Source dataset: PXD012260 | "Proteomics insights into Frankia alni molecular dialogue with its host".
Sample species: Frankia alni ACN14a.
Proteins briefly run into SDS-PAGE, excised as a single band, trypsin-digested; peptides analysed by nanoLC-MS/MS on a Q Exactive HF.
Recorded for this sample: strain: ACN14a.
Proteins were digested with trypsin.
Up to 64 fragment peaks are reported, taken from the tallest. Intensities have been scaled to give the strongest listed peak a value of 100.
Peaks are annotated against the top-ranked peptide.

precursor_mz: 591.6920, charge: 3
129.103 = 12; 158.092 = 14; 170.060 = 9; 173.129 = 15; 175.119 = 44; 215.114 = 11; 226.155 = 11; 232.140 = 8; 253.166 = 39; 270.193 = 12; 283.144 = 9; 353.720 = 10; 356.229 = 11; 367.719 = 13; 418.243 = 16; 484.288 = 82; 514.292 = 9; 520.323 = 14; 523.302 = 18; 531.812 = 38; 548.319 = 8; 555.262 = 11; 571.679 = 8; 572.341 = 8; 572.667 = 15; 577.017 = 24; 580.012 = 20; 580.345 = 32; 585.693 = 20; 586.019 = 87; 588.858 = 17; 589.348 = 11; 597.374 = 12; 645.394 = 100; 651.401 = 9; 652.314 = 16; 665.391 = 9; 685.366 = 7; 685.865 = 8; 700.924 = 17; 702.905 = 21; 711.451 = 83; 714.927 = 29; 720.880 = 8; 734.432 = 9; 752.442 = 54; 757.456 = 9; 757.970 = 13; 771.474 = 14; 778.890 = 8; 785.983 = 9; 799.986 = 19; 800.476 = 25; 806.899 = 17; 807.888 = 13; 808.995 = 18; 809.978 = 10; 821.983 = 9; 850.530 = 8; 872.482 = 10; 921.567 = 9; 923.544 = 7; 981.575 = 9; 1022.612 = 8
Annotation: 175.119 -> y1; 232.140 -> y2; 711.451 -> y7; 356.229 -> y7^2; 520.323 -> y10^2; 588.858 -> y11^2; 645.394 -> y12^2; 702.905 -> y13^2; 752.442 -> y14^2; 270.193 -> b2; 484.288 -> b4; 597.374 -> b5; 734.432 -> b6; 367.719 -> b6^2; 418.243 -> b7^2; 531.812 -> b9^2; 665.391 -> b12^2; 714.927 -> b13^2; 771.474 -> b14^2; 799.986 -> b15^2; 158.092 -> y1-NH3; 215.114 -> y2-NH3; 850.530 -> y8-NH3; 921.567 -> y9-NH3; 1022.612 -> y10-NH3; 821.983 -> y15-NH3^2; 253.166 -> b2-NH3; 523.302 -> b9-NH3^2; 585.693 -> prec-H2O^3; 586.019 -> prec-NH3^3
Peptide candidates:
- LRVDIHTARPGIVIGR, 99%
Modifications: none; Elemental formula: C78H137N27O20; Error: +0.5 ppm; Intensity explained: 66%; Bonds covered: 11 of 15; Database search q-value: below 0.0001; Protein: Small ribosomal subunit protein uS3 (rpsC, Q0RRR5); Position in protein: 63-78; Precursor neutral mass: 1772.054 Da